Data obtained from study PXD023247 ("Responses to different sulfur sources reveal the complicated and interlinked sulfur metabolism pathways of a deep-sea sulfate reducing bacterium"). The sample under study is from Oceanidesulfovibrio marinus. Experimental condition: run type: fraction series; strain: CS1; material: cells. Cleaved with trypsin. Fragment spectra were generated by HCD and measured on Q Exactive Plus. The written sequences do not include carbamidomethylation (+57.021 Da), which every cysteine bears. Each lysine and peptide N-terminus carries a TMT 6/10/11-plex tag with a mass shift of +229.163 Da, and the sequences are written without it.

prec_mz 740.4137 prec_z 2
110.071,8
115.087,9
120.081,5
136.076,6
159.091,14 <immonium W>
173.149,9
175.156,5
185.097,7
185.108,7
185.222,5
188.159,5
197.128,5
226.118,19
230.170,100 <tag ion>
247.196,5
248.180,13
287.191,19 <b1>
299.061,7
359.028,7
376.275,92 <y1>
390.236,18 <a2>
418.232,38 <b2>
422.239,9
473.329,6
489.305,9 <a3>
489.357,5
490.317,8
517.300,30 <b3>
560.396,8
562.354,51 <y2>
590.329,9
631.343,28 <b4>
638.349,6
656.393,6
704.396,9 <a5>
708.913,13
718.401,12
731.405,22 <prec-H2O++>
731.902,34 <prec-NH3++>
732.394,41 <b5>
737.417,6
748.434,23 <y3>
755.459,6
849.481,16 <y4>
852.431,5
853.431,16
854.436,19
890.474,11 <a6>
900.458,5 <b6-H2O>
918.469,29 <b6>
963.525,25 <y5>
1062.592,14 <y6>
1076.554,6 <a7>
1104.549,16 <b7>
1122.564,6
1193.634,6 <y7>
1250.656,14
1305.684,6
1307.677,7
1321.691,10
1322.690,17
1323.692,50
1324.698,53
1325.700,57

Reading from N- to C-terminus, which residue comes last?
K = lysine.

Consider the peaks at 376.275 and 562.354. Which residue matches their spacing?
The spacing comes out at 186.079. That corresponds to tryptophan (W), residue mass 186.079.

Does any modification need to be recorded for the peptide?
No, nothing to report.

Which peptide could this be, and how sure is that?
* GMVNTWWK, 99%

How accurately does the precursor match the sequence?
The theoretical value, m/z 740.4128, yields a relative error of +1.3 ppm.

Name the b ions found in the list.
b1, b2, b3, b4, b5, b6 and b7.

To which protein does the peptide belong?
(Fe-S)-binding protein (E8L03_01895, A0ABX6NAZ3), residues 27 to 34 (not unique: other genes encoding it, 1).